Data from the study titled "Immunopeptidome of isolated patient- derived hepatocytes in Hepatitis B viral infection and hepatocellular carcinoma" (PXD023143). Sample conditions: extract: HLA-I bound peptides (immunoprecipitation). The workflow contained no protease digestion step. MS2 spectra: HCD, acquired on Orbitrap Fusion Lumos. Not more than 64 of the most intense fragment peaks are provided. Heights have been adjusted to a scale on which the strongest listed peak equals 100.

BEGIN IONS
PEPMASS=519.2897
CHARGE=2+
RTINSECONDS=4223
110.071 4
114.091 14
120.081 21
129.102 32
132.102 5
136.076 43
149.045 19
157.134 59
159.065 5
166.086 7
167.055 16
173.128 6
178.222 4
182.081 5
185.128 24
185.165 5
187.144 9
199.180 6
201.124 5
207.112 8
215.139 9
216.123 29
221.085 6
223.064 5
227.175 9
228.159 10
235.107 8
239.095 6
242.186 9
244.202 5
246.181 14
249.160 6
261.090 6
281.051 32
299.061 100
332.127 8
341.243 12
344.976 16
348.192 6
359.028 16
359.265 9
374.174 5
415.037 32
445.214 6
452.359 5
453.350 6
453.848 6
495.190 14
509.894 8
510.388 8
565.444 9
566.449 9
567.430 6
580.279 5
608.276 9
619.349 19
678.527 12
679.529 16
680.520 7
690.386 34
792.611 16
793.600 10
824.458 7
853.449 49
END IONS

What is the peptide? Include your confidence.
ALYAMEIKV (99%)

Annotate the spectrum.
Y immonium 136.08
a(2) 157.13
b(2) 185.13
y(2) 246.18
int AME 332.13
b(3) 348.19
y(3) 359.27
int MEI 374.17
int AMEI 445.21
int YAME 495.19
y(5) 619.35
y(6) 690.39
y(7) 853.45